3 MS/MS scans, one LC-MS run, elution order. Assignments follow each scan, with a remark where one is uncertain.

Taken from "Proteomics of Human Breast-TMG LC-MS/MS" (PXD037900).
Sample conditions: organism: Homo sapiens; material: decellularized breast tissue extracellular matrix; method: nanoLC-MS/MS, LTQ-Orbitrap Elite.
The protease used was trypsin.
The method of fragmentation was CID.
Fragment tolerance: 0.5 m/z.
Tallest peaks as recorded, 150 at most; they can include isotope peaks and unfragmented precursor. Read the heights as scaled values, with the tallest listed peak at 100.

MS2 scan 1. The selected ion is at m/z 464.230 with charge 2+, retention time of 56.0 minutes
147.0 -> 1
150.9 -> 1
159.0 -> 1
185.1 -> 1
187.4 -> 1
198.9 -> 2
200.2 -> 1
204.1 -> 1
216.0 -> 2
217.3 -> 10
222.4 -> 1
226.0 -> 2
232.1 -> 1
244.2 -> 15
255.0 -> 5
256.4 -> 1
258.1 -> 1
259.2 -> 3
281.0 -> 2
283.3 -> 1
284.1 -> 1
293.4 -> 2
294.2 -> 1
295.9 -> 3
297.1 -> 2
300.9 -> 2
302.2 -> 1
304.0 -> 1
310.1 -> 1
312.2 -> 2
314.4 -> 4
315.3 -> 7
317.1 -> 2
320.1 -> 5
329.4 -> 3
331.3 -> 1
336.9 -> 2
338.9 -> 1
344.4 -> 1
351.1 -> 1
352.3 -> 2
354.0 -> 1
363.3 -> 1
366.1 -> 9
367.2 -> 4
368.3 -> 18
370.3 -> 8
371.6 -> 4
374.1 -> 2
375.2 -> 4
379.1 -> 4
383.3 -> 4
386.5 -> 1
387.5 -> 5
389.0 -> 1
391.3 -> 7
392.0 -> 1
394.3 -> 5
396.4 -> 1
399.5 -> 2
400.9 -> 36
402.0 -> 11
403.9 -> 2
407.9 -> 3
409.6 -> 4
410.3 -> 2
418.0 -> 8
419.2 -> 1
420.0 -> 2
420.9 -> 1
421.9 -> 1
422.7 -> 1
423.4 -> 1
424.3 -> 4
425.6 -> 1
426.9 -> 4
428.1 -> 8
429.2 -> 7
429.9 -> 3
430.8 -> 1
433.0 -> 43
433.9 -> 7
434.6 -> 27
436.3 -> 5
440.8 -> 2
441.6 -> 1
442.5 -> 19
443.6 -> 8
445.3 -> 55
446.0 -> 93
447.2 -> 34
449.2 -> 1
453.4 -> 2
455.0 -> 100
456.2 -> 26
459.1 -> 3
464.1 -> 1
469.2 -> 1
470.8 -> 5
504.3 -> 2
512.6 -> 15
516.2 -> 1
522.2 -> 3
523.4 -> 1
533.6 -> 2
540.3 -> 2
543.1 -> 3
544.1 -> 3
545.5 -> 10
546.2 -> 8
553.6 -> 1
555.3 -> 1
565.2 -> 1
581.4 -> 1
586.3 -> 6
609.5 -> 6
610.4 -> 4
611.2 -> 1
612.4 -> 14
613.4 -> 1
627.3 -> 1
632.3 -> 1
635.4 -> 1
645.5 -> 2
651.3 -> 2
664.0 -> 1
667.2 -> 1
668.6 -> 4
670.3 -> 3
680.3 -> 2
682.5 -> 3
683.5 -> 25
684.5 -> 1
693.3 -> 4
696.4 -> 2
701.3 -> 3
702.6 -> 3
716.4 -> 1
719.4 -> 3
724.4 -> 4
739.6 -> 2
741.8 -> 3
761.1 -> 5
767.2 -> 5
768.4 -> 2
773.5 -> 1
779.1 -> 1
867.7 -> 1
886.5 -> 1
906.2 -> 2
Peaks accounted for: none
Suggested sequence: unknown

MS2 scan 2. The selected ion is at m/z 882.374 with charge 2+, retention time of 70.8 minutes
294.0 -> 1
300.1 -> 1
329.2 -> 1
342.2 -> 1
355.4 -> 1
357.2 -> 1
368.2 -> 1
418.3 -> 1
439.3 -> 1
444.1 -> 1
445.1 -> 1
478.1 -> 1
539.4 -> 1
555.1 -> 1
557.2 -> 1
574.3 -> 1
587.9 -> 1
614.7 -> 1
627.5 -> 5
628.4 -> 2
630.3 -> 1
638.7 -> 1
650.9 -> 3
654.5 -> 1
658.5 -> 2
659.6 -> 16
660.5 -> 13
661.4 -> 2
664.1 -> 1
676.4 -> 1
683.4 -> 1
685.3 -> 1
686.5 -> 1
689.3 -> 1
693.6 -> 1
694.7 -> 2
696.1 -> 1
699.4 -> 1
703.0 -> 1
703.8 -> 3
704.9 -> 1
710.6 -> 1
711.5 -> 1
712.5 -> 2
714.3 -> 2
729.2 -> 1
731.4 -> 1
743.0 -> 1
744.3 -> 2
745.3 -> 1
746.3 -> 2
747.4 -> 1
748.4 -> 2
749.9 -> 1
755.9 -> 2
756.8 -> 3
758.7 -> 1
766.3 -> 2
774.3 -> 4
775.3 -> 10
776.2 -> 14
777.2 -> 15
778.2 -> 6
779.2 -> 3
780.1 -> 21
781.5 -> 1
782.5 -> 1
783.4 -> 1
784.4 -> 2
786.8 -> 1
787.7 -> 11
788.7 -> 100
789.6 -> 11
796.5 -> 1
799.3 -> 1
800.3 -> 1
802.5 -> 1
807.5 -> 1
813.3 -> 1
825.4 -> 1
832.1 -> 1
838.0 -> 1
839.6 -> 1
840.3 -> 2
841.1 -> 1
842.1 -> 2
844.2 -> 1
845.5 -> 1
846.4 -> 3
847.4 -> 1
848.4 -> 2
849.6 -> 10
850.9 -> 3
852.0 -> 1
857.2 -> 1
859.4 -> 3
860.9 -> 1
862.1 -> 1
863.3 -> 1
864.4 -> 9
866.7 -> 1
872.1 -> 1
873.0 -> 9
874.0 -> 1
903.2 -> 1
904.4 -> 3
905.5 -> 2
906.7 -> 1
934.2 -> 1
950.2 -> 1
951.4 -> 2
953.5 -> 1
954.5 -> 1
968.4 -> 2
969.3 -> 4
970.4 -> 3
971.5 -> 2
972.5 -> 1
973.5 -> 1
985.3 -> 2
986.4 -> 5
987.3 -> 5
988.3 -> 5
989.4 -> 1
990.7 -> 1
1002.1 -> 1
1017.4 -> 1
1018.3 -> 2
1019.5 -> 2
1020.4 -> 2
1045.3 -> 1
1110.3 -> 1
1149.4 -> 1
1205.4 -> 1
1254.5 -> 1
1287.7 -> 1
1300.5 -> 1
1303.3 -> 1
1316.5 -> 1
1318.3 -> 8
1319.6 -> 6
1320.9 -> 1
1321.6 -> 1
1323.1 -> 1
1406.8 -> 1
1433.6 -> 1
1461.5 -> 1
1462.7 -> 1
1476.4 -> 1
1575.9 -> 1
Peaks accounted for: none
Suggested sequence: none found

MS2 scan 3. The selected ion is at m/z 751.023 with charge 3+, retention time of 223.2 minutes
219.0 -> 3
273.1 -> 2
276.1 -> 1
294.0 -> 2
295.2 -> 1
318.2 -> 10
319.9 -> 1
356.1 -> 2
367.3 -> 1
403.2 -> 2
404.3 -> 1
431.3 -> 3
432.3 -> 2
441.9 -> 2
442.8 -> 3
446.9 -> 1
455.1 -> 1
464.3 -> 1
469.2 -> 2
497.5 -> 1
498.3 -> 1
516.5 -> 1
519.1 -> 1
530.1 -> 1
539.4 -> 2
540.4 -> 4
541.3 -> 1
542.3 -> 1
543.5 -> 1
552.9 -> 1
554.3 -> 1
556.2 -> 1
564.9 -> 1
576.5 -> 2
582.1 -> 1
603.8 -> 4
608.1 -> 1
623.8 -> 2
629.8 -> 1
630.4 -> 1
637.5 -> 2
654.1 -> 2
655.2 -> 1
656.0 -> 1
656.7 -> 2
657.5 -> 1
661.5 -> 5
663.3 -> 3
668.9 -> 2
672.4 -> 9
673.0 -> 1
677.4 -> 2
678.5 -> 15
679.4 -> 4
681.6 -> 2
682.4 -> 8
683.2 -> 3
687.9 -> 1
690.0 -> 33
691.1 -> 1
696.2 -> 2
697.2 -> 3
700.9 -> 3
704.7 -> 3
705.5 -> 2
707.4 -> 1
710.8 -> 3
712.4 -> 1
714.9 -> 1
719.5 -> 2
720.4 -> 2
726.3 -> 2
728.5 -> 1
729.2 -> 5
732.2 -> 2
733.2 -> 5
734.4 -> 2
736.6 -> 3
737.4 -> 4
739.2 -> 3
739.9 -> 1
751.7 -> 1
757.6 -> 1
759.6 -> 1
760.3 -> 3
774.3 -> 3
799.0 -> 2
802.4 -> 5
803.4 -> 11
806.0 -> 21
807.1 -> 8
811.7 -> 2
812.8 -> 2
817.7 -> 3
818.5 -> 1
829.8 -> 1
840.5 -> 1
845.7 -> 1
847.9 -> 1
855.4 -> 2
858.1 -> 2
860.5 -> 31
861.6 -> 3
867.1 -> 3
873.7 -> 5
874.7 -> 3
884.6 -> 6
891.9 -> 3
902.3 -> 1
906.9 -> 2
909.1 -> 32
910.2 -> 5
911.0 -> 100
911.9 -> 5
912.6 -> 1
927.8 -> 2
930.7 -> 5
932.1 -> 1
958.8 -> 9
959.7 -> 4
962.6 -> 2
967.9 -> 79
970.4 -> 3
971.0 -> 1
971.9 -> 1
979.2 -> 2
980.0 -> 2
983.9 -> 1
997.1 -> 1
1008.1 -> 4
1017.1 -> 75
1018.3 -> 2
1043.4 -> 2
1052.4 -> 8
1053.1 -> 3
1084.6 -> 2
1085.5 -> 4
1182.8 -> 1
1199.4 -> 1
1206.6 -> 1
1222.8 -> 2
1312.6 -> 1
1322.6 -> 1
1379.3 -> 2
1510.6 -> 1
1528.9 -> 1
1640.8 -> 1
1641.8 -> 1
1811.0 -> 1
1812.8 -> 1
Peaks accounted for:
911.0  y16²⁺
967.9  y17²⁺
1017.1  y18²⁺
690.0  y12²⁺
860.5  y15²⁺
678.5  y18³⁺
318.2  b3
958.8  y17-H2O²⁺
1052.4  y19²⁺
930.7  b9
873.7  b8
661.5  y11²⁺
540.4  y4
431.3  b4
874.7  b8 isotope
962.6  y8
539.4  y9²⁺
541.3  y4 isotope
Suggested sequence: FAVLTDILGDEDHLGDMDFK, 0.99
Molecular formula: C100H151N23O34S
Explained intensity: 54%